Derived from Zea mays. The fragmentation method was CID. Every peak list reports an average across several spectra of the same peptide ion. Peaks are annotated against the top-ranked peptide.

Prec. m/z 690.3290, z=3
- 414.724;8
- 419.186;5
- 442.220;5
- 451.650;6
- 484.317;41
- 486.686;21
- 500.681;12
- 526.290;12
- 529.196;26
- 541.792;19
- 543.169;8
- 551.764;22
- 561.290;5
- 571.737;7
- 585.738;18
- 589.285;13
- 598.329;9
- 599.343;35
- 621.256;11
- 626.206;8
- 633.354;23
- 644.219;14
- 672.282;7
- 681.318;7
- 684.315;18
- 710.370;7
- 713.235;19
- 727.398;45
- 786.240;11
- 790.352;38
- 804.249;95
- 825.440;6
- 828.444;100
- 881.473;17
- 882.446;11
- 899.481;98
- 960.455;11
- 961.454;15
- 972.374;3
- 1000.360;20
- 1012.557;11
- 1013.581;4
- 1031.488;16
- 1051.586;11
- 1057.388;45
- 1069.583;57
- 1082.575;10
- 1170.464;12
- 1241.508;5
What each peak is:
- y(4), 484.317
- y(5), 599.343
- y(6), 727.398
- y(7), 828.444
- y(7)++, 414.724
- y(8), 899.481
- y(9), 1012.557
- y(10), 1069.583
- y(12)++, 633.354
- b(4), 543.169
- b(5), 644.219
- b(6), 804.249
- b(8), 1000.360
- b(8)++, 500.681
- b(9), 1057.388
- b(9)++, 529.196
- b(10), 1170.464
- b(10)++, 585.738
- b(11), 1241.508
- b(11)++, 621.256
- y(6)-NH3, 710.370
- y(8)-H2O, 881.473
- y(8)-NH3, 882.446
- y(10)-H2O, 1051.586
- y(10)-H2O++, 526.290
- b(5)-H2O, 626.206
- b(6)-H2O, 786.240
- a(8), 972.374
- p-H2O+++, 684.315
Putative IDs:
  C(+57.02)HMNTC(+57.02)PVGIATQDPVLR - 0.99
Mods: carbamidomethylation on C1 and carbamidomethylation on C6 | Explained intensity: 76% | Residues the ladder does not order: C1-N4, P7-V8, P15-R18